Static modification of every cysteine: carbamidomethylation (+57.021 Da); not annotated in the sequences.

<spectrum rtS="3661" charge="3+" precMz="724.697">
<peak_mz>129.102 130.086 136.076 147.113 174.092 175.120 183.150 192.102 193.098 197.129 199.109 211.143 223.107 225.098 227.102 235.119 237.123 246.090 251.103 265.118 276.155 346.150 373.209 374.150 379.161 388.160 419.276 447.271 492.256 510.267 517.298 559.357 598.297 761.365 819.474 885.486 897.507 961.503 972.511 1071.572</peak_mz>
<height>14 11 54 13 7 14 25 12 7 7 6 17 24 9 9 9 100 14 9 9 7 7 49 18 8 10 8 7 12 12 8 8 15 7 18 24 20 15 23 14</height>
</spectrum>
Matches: {"TYPLYSHYAQEPVIHPEK": "90%"}
Formula: C102H146N24O29
Calculated monoisotopic mass: 2171.0688 Da
Matched intensity: 69%
Bonds covered: 6 of 17
From protein: Type VI secretion system baseplate subunit TssK (PMI0742, B4ET54)
Protein positions: 247-264
Taxon: Proteus mirabilis
Stretches of unproven order: T1-Y2, P3-E11, P12-I14
Annotated peaks:
129.10  y1-H2O+
130.09  y1-NH3+
136.08  immonium Y
147.11  y1+
183.15  internal PL-CO
197.13  internal PV
199.11  internal EP-CO
211.14  internal PL
223.11  internal YS-CO
225.10  internal SH
227.10  internal EP
235.12  internal HP
237.12  a2+
251.10  internal YS
265.12  b2+
276.16  y2+
373.21  y3+
388.16  internal YSH
447.27  internal PVIH
492.26  y4-H2O+
510.27  y4+
598.30  internal PLYSH
761.37  internal PLYSHY
819.47  y7+

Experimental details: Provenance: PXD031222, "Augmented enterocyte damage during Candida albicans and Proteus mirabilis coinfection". The study covers Candida albicans and Proteus mirabilis HI4320. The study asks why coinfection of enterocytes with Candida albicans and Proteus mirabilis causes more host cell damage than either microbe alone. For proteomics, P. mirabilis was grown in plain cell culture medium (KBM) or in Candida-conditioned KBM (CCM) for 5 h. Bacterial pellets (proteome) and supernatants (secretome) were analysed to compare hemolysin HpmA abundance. Experimental condition: strain: HI4320; medium: KBM cell culture medium; treatment: none (unconditioned medium); time: 5 h. The enzyme used for digestion was trypsin. Measured on Q Exactive HF.